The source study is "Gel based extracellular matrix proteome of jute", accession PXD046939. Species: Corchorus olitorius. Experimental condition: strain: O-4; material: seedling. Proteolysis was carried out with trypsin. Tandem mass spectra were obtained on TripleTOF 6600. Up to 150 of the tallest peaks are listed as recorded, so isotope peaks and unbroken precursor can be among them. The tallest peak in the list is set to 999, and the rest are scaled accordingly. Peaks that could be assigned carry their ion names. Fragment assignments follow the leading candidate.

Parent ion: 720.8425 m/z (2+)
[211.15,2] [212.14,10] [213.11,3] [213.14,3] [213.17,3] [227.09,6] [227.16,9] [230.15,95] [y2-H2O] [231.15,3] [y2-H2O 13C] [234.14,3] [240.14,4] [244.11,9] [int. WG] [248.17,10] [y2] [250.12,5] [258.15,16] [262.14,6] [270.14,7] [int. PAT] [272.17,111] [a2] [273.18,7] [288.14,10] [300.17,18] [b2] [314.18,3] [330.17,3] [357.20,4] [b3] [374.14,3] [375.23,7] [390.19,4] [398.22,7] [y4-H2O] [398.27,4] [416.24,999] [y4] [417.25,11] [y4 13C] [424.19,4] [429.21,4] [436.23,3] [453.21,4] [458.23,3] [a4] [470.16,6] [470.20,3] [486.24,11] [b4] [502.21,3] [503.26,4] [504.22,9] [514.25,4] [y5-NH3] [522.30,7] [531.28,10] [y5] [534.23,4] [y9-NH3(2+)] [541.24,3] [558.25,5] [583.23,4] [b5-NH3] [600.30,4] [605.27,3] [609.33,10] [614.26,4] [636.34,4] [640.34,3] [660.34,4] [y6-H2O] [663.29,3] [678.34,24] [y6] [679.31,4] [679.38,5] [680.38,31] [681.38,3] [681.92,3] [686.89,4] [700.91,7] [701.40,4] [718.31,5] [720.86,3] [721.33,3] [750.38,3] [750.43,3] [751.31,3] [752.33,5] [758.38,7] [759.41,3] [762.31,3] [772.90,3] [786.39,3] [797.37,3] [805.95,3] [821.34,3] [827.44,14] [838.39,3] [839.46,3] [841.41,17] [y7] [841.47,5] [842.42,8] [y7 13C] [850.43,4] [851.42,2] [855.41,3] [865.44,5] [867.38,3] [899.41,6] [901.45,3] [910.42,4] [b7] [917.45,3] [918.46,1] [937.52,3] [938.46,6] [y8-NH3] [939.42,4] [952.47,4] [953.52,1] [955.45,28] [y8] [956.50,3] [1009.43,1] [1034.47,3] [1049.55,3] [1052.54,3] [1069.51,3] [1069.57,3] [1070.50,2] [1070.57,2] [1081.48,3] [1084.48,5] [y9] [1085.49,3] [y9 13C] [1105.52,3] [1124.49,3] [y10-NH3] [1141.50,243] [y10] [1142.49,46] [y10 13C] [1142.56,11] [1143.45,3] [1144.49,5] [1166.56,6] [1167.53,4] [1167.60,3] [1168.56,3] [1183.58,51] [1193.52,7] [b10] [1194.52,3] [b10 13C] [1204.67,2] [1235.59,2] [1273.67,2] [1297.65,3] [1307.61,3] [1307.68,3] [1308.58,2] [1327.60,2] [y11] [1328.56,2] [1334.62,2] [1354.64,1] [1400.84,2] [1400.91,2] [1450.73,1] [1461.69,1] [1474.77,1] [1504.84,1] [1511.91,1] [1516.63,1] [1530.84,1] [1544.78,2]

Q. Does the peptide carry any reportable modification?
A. No, there is none to report.

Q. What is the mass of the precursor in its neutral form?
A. Taking the proton mass 1.00728 off the m/z and then multiplying by 2 gives 1439.670 Da.

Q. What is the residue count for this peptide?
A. 12 amino acid residues.

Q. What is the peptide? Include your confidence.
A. LWGENYFDPATK, probability 99%